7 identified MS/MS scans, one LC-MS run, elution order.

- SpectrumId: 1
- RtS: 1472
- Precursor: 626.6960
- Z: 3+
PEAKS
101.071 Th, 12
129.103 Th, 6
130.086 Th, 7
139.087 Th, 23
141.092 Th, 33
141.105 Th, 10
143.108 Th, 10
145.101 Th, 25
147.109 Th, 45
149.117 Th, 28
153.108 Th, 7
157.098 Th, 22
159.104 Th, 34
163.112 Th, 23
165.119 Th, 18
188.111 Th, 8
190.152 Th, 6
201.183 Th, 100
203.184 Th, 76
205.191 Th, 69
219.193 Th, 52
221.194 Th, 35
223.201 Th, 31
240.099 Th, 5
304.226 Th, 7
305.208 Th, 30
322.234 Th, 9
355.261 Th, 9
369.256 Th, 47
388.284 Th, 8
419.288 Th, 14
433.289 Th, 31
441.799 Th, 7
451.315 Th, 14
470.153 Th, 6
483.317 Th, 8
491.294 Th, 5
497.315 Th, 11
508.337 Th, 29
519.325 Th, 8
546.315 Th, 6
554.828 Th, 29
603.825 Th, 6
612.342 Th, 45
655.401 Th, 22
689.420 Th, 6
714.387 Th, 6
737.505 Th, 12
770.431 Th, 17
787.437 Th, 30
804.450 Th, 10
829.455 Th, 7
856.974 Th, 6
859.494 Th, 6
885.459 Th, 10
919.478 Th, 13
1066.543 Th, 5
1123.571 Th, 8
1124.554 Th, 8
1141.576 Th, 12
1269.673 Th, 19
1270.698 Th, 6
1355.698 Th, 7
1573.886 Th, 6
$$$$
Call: [iTRAQ8plex]-K[iTRAQ8plex]QQDDFGK[iTRAQ8plex]
Match probability: 99%
Bond coverage: 7 of 7 | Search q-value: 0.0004 | Observed mass: 1877.066 Da
What each peak is: 101.071 is imm Q | 305.208 is intact tag | 369.256 is b1++ | 433.289 is b2++ | 451.315 is y1 | 497.315 is b3++ | 508.337 is y2 | 546.315 is b4-NH3++ | 554.828 is b4++ | 603.825 is b5-NH3++ | 612.342 is b5++ | 655.401 is y3 | 714.387 is b7++ | 737.505 is b1 | 770.431 is y4 | 885.459 is y5 | 1123.571 is y7-H2O | 1124.554 is y7-NH3 | 1141.576 is y7

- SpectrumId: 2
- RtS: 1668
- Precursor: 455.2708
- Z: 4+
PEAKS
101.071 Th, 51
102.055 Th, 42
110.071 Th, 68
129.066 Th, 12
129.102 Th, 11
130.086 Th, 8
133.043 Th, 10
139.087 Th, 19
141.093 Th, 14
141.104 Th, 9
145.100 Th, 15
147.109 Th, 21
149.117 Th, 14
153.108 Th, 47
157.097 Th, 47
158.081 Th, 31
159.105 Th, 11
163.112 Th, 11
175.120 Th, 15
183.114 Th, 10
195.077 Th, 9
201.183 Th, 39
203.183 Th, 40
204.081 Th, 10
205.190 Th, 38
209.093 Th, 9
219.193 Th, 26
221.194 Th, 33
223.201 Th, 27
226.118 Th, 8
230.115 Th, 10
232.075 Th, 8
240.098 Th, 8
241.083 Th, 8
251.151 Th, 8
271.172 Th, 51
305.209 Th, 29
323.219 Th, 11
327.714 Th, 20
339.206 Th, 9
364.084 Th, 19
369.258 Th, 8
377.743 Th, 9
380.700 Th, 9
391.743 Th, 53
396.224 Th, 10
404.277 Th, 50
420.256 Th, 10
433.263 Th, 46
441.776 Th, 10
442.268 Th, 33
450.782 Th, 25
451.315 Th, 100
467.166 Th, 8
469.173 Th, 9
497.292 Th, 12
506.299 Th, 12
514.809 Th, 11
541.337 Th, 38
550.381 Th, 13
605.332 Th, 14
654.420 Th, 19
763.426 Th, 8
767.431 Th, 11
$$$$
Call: [iTRAQ8plex]-VHLQTQQEVK[iTRAQ8plex]
Match probability: 99%
Bond coverage: 8 of 9 | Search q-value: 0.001 | Observed mass: 1817.054 Da
What each peak is: 101.071 is imm Q | 102.055 is imm E | 110.071 is imm H | 271.172 is b2++ | 305.209 is intact tag | 327.714 is b3++ | 391.743 is b4++ | 404.277 is b1 | 433.263 is b5-H2O++ | 442.268 is b5++ | 451.315 is y1 | 497.292 is b6-H2O++ | 506.299 is b6++ | 541.337 is b2 | 550.381 is y2 | 654.420 is b3

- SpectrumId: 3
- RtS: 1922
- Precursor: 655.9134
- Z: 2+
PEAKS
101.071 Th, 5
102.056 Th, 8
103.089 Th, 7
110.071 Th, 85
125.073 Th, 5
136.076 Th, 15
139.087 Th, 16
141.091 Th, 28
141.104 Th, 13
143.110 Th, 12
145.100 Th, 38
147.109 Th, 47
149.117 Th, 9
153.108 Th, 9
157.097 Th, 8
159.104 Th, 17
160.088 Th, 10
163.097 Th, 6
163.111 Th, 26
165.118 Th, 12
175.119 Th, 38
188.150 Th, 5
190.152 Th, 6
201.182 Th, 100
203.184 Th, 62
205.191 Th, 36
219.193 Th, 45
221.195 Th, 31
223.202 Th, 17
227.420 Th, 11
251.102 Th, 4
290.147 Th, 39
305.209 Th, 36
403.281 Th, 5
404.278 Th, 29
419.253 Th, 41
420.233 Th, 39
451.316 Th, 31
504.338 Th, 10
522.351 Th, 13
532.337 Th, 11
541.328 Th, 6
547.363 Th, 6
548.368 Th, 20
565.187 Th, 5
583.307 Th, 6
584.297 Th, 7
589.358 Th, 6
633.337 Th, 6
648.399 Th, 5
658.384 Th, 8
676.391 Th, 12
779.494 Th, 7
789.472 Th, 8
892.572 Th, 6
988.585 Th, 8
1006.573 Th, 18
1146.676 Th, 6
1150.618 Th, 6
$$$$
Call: [iTRAQ8plex]-NLGSIAK[iTRAQ8plex]
Match probability: 90%
Bond coverage: 6 of 6 | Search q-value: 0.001 | Observed mass: 1309.812 Da
What each peak is: 305.209 is intact tag | 419.253 is b1 | 451.316 is y1 | 504.338 is a2 | 522.351 is y2 | 532.337 is b2 | 589.358 is b3 | 648.399 is a4 | 658.384 is b4-H2O | 676.391 is b4 | 779.494 is y5 | 789.472 is b5 | 892.572 is y6

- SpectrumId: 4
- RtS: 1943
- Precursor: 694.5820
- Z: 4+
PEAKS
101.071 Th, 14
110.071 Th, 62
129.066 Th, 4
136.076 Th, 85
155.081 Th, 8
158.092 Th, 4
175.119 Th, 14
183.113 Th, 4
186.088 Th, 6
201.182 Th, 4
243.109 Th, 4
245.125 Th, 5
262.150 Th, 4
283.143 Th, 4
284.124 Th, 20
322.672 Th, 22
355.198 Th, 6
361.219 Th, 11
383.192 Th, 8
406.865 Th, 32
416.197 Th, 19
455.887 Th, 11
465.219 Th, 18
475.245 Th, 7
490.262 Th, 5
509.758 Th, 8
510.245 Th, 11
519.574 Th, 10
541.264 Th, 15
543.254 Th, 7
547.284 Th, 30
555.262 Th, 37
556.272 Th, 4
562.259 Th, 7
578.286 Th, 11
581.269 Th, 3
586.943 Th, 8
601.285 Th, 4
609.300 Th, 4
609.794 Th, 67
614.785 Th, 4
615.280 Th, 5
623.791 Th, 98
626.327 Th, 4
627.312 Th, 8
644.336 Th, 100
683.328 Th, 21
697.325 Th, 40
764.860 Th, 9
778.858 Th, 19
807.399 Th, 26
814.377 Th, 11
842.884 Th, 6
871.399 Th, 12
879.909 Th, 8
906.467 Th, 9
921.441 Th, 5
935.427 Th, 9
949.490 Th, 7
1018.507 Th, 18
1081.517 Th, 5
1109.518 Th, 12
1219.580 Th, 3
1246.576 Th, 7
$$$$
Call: [iTRAQ8plex]-TREEEC[Carbamidomethyl]HFYAGGQVYPGEVSR
Match probability: 99%
Bond coverage: 16 of 20 | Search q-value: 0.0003 | Observed mass: 2774.299 Da
What each peak is: 101.071 is imm Q | 110.071 is imm H | 129.066 is internal AG | 136.076 is imm Y | 155.081 is internal PG | 158.092 is y1-NH3 | 175.119 is y1 | 186.088 is internal GQ | 243.109 is internal GGQ | 245.125 is y2-NH3 | 262.150 is y2 | 284.124 is internal PGE | 322.672 is y6++ | 361.219 is y3 | 383.192 is internal PGEV | 416.197 is b7+++ | 465.219 is b8+++ | 475.245 is b5++ | 490.262 is y4 | 519.574 is b9+++ | 543.254 is b10+++ | 547.284 is y5 | 555.262 is b6++ | 556.272 is y15+++ | 562.259 is b11+++ | 581.269 is b12+++ | 614.785 is b7-H2O++ | 615.280 is b7-NH3++ | 623.791 is b7++ | 626.327 is y6-H2O | 627.312 is y6-NH3 | 644.336 is y6 | 683.328 is y13-NH3++ | 697.325 is b8++ | 778.858 is b9++ | 807.399 is y7 | 814.377 is b10++ | 842.884 is b11++ | 871.399 is b12++ | 906.467 is y8 | 935.427 is b13++ | 949.490 is b5 | 1081.517 is a6 | 1109.518 is b6 | 1246.576 is b7

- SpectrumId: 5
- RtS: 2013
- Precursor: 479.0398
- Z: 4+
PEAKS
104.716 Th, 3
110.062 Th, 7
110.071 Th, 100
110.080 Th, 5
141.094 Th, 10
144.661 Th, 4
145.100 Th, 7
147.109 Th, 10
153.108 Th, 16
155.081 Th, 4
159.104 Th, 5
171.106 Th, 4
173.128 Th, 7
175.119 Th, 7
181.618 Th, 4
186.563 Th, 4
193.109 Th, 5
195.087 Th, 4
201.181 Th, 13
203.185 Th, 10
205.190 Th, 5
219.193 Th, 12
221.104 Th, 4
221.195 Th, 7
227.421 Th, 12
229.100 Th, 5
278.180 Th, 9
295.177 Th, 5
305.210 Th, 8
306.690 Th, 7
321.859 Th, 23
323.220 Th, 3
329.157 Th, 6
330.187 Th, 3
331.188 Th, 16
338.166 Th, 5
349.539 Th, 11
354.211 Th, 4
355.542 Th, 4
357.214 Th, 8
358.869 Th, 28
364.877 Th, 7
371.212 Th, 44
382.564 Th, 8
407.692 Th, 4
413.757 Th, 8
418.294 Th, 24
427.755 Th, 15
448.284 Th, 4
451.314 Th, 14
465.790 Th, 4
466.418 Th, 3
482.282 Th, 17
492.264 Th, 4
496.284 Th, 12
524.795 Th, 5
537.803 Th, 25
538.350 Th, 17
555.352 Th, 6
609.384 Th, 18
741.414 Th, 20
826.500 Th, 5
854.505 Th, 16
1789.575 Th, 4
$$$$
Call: [iTRAQ8plex]-LHGEIHTVIASK[iTRAQ8plex]
Match probability: 99%
Bond coverage: 10 of 11 | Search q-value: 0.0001 | Observed mass: 1912.130 Da
What each peak is: 110.071 is imm H | 195.087 is internal HG | 278.180 is b2++ | 305.210 is intact tag | 306.690 is b3++ | 331.188 is b6+++ | 364.877 is b7+++ | 371.212 is b4++ | 418.294 is b1 | 427.755 is b5++ | 451.314 is y1 | 496.284 is b6++ | 537.803 is b7-H2O++ | 538.350 is y2 | 555.352 is b2 | 609.384 is y3 | 741.414 is b4 | 826.500 is a5 | 854.505 is b5

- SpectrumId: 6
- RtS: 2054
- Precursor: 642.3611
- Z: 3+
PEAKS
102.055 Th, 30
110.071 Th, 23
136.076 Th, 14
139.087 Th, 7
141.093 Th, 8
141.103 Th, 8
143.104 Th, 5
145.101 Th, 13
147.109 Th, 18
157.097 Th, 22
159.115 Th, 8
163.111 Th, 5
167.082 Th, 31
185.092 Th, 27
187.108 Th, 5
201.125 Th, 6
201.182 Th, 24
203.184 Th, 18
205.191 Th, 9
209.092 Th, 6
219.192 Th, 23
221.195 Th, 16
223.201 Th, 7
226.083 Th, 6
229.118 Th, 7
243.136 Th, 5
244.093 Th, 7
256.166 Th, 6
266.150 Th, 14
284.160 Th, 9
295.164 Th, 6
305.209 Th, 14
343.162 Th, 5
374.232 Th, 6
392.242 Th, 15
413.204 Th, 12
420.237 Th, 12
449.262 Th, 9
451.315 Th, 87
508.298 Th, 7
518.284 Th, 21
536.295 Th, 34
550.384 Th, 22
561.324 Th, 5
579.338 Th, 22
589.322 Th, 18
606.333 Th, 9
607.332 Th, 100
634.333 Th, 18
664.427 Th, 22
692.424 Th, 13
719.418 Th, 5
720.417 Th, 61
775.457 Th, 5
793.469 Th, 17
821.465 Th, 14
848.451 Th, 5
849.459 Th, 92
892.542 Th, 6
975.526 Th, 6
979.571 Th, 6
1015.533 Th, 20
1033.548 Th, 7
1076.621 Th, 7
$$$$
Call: [iTRAQ8plex]-SGSALEPSVENVK[iTRAQ8plex]
Match probability: 99%
Bond coverage: 12 of 12 | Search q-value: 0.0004 | Observed mass: 1924.061 Da
What each peak is: 102.055 is imm E | 157.097 is internal PS-CO | 167.082 is internal PS-H2O | 185.092 is internal PS | 187.108 is internal SV | 201.125 is internal VE-CO | 226.083 is internal EN-H2O | 229.118 is internal VE | 244.093 is internal EN | 266.150 is internal PSV-H2O | 284.160 is internal PSV | 305.209 is intact tag | 343.162 is internal VEN | 392.242 is b1 | 413.204 is internal EPSV | 449.262 is b2 | 451.315 is y1 | 508.298 is a3 | 518.284 is b3-H2O | 536.295 is b3 | 550.384 is y2 | 579.338 is a4 | 589.322 is b4-H2O | 607.332 is b4 | 664.427 is y3 | 692.424 is a5 | 720.417 is b5 | 775.457 is y4-H2O | 793.469 is y4 | 821.465 is a6 | 849.459 is b6 | 892.542 is y5 | 979.571 is y6 | 1015.533 is b8-H2O | 1033.548 is b8 | 1076.621 is y7

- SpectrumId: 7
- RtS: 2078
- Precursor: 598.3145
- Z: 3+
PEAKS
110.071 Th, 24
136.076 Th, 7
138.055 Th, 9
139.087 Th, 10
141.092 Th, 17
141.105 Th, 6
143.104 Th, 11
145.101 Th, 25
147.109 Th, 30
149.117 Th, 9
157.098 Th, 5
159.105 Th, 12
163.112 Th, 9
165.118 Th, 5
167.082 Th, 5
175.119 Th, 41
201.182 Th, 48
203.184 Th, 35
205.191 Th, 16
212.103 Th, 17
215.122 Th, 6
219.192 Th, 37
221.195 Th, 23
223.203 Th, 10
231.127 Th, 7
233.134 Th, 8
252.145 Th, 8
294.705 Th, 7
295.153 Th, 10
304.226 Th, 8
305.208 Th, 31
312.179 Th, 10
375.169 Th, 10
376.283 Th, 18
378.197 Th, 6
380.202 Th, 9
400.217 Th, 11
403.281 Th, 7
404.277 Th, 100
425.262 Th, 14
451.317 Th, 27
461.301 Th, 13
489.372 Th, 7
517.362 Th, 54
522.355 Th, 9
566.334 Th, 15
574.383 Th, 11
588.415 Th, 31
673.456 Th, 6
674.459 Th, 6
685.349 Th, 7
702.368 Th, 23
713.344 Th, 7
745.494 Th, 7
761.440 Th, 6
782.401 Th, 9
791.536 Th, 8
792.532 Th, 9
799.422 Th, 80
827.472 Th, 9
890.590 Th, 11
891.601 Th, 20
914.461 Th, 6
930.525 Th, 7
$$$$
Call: [iTRAQ8plex]-VLAM[Oxidation]SGDPNYLHR
Match probability: 99%
Bond coverage: 8 of 12 | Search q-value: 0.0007 | Observed mass: 1791.922 Da
What each peak is: 110.071 is imm H | 136.076 is imm Y | 175.119 is y1 | 295.153 is y2-NH3 | 312.179 is y2 | 375.169 is internal PNY | 376.283 is a1 | 400.217 is y6++ | 404.277 is b1 | 425.262 is y3 | 489.372 is a2 | 517.362 is b2 | 685.349 is y5-NH3 | 702.368 is y5 | 782.401 is y6-NH3 | 799.422 is y6 | 914.461 is y7 | 930.525 is b7-CH4SO

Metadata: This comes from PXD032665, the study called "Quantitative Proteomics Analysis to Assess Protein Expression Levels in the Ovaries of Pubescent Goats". The sample analysed here came from Capra hircus. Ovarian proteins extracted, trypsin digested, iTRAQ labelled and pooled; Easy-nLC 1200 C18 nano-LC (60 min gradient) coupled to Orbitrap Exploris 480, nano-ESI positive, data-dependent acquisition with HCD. Recorded for this sample: strain: Anhui white goat; material: ovary; itraq mix: prepubertal and pubertal ovaries. Protease: trypsin.